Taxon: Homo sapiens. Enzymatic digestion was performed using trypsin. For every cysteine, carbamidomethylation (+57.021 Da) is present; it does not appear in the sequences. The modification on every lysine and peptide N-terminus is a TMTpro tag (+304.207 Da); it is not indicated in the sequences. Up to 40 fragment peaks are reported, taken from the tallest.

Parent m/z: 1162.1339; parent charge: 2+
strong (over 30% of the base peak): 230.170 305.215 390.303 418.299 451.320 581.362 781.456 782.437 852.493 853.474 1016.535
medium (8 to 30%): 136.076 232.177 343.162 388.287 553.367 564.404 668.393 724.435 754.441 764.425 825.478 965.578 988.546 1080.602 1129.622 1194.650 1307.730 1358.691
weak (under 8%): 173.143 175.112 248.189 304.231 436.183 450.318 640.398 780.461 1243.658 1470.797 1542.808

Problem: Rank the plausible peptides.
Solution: LYSNAYLNDLAGCIK
Assignment confidence: near certain, 99%
Also possible: none close

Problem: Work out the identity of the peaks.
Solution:
* 136.076 = Y immonium
* 305.215 = cleaved tag
* 343.162 = internal-LND
* 390.303 = a1
* 418.299 = b1
* 436.183 = internal-YSNA
* 451.320 = y1
* 553.367 = a2
* 564.404 = y2
* 581.362 = b2
* 640.398 = a3
* 668.393 = b3
* 724.435 = y3
* 754.441 = a4
* 764.425 = b4-H2O
* 781.456 = y4
* 782.437 = b4
* 825.478 = a5
* 852.493 = y5
* 853.474 = b5
* 965.578 = y6
* 988.546 = a6
* 1016.535 = b6
* 1080.602 = y7
* 1129.622 = b7
* 1194.650 = y8
* 1243.658 = b8
* 1307.730 = y9
* 1358.691 = b9
* 1470.797 = y10
* 1542.808 = b11

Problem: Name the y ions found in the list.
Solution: y1, y2, y3, y4, y5, y6, y7, y8, y9 and y10.